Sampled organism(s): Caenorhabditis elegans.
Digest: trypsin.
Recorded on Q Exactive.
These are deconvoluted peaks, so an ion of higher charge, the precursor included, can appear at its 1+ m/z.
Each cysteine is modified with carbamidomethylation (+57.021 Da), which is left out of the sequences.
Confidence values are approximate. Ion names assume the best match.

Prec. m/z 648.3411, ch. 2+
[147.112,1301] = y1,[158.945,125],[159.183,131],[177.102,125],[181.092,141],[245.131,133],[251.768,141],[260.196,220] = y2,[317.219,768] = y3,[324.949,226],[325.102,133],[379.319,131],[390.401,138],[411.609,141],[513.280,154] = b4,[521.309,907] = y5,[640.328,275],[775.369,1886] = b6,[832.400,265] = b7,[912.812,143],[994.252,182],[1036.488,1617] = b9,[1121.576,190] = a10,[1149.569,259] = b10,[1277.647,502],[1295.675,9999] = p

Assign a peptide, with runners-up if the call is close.
- NREIFDGFGLK: 99%

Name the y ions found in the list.
y1, y2, y3 and y5.

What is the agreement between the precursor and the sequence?
Theory gives m/z 648.3408; the error is then +0.5 ppm.